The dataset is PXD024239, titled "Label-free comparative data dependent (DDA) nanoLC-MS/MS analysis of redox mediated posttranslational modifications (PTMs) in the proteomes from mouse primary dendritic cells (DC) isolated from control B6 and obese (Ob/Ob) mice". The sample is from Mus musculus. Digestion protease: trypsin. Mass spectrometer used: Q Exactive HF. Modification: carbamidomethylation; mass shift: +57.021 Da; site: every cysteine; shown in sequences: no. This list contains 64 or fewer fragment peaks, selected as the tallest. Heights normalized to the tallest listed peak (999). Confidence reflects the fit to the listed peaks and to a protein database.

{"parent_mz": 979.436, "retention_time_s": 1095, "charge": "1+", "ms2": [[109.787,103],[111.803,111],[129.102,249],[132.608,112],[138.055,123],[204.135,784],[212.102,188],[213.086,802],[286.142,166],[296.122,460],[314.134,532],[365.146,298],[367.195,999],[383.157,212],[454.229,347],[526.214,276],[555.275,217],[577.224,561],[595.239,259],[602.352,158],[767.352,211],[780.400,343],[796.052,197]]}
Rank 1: [-17.0265]-QTPDTSYGK
Conf.: 99%
Mods: cyclisation to pyroglutamate on the N-terminus; Formula: C42H62N10O17; Theoretical neutral mass: 978.4294 Da; Intensity explained: 67%; Bonds covered: 5 of 8; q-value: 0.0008; Protein match: F-BAR and double SH3 domains protein 2 (Fchsd2, Q3USJ8); Residues: 702-710; Species: Mus musculus
Interpreted peaks: y3+ at 367.195; b2+ at 213.086; y2+ at 204.135; internal TPD at 314.134; internal TPD-H2O at 296.122; y4+ at 454.229; b5+ at 526.214; b6-H2O+ at 595.239; y1-H2O+ at 129.102; y5+ at 555.275; y7+ at 767.352